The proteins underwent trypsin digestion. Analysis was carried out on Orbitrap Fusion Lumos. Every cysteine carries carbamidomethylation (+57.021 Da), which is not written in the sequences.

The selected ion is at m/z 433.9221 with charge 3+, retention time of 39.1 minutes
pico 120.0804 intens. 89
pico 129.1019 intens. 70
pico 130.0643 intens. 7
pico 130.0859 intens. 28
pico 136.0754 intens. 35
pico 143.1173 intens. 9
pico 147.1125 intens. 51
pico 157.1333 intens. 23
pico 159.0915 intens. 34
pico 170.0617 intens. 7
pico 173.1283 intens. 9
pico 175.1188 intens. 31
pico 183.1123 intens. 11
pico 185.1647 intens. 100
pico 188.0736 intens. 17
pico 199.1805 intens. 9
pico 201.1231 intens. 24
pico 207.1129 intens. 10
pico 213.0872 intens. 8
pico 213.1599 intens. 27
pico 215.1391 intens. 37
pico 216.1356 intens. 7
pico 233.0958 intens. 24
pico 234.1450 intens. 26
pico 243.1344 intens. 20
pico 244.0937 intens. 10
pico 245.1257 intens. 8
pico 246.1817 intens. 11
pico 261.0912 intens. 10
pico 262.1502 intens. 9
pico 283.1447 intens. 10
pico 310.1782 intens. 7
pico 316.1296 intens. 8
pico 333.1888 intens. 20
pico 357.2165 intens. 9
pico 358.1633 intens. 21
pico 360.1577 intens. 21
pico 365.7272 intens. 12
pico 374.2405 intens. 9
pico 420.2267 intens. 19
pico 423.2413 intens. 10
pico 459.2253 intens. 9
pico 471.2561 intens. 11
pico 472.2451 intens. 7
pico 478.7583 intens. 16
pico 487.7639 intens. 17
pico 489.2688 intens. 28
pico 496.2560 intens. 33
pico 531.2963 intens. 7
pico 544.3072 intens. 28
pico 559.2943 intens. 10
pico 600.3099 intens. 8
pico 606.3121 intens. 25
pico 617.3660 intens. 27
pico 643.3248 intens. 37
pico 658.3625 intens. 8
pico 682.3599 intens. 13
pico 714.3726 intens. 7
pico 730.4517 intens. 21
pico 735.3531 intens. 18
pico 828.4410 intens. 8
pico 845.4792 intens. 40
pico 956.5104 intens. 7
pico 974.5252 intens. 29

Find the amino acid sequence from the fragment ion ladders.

Charge 3+ and m/z 433.9221 put the neutral mass of the precursor at 1298.744 Da.

The y series is read from the C-terminus and starts from water plus a proton (19.018):
y1 147.1125: +128.0947 = K
y2 246.1817: +99.0692 = V
y3 374.2405: +128.0588 = Q
y4 489.2688: +115.0283 = D
y5 617.3660: +128.0972 = K
y6 730.4517: +113.0857 = L/I
y7 845.4792: +115.0275 = D
y8 974.5252: +129.0460 = E
Last y ion to MH+: 325.23 = residues left unassigned

So far the sequence reads [gap 325.23]EDLKDQVK, with masses in place of the unread parts. Each L may be isoleucine.

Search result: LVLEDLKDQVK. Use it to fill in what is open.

325.23: LVL, 325.237 by calculation
Peptide mass: 1298.745 Da (calculated).

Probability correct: 99%
What each peak is: y(1)-H2O 129.1019, y(1)-NH3 130.0859, y(1) 147.1125, a(2) 185.1647, b(2) 213.1599, y(2) 246.1817, y(3)-NH3 357.2165, int. LED 358.1633, y(6)++ 365.7272, y(3) 374.2405, y(7)++ 423.2413, y(4)-H2O 471.2561, y(4)-NH3 472.2451, y(8)-H2O++ 478.7583, y(8)++ 487.7639, y(4) 489.2688, y(9)++ 544.3072, y(5) 617.3660, y(6) 730.4517, y(7)-NH3 828.4410, y(7) 845.4792, y(8)-H2O 956.5104, y(8) 974.5252